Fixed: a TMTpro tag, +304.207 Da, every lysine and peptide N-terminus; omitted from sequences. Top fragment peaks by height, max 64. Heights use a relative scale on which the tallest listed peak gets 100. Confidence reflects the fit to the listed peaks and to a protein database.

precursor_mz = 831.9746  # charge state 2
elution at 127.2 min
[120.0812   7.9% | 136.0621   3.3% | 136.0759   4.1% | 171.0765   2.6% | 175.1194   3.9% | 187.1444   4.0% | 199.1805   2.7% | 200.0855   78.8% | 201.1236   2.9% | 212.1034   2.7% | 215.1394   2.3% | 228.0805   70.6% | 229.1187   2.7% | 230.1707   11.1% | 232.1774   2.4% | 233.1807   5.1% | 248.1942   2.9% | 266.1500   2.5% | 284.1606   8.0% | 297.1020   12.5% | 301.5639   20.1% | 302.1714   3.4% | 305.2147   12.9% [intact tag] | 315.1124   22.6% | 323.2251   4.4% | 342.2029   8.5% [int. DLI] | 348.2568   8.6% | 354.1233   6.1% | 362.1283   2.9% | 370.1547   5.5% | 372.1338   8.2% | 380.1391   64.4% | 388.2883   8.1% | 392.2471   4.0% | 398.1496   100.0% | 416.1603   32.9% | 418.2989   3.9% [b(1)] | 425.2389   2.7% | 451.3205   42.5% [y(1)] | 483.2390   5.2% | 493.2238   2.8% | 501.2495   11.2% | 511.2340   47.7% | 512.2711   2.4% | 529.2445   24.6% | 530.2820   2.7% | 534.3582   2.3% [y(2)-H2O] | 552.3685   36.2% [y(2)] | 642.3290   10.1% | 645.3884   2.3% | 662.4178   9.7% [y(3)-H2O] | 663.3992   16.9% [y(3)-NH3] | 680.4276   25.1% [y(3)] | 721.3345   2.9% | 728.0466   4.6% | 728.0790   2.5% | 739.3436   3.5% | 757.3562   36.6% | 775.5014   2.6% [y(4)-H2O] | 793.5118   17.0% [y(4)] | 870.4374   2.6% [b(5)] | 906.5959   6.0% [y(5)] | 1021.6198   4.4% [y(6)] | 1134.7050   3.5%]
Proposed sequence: IS[+79.9663]GDLIQTK, probability 70%
Measured neutral mass: 1661.935 Da

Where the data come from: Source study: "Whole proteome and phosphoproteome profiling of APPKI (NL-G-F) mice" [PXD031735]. The sample was taken from Mus musculus. Protein cleavage by trypsin. MS/MS on Q Exactive HF, fragmentation by HCD.